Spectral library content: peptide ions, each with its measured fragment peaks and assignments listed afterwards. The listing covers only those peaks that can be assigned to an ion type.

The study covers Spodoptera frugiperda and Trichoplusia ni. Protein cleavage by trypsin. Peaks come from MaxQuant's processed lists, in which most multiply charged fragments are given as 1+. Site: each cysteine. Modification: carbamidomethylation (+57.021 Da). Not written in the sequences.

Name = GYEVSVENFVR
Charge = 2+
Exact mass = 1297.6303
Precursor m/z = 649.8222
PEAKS
136.076 / 12 = imm(Y)
175.119 / 6 = y1
193.097 / 47 = a2
201.123 / 6 = int EV-CO
221.092 / 31 = b2
229.119 / 2 = int EV
274.187 / 3 = y2
293.114 / 3 = int YE
350.135 / 21 = b3
421.257 / 2 = y3
535.299 / 12 = y4
640.824 / 2 = p-H2O(2+)
646.327 / 2 = y5-H2O
664.342 / 25 = y5
763.412 / 20 = y6
832.427 / 5 = y7-H2O
850.442 / 100 = y7
931.498 / 2 = y8-H2O
932.489 / 2 = y8-NH3
949.511 / 46 = y8
1060.536 / 5 = y9-H2O
1078.552 / 24 = y9
END
Estimated probability: 0.99

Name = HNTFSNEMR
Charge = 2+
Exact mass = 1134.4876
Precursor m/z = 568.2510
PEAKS
120.081 / 4 = imm(F)
175.119 / 9 = y1
235.082 / 7 = b2-NH3
252.110 / 37 = b2
306.159 / 10 = y2
559.246 / 20 = p-H2O(2+)
636.285 / 7 = y5
783.350 / 10 = y6
884.396 / 56 = y7
981.415 / 10 = y8-NH3
998.438 / 100 = y8
1135.501 / 59 = p
END
Estimated probability: 0.99